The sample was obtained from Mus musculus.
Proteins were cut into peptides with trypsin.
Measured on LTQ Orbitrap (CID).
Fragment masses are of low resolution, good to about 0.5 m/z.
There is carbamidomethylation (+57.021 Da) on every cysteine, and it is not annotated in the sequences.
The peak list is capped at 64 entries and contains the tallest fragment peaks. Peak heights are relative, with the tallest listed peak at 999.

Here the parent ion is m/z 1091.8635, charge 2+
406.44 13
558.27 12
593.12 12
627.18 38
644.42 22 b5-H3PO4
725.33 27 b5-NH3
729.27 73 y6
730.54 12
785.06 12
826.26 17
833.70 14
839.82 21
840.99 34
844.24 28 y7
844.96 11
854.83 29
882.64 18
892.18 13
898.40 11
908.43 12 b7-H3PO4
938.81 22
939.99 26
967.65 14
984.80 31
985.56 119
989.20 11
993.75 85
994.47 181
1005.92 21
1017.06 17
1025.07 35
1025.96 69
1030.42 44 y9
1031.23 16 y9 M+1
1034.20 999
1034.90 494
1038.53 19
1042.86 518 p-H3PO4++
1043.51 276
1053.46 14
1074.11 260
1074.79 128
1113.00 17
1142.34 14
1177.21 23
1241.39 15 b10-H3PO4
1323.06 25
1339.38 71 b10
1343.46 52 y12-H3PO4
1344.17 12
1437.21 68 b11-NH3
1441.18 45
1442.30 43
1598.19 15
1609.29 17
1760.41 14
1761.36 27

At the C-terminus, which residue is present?
R (arginine).

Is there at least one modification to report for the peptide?
Yes, the peptide bears phosphorylation on S5 and phosphorylation on S7.

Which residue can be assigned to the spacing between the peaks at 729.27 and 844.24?
The residue matching the gap of 114.97 is aspartate (D), residue mass 115.03.

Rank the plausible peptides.
1) CEERS[+79.9663]PS[+79.9663]FGEDCYGSSR (99%)

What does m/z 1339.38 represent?
Identity of m/z 1339.38: b10 - the first 10 residues (CEERSPSFGE), charge 1+.

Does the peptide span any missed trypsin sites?
1 altogether: after R4.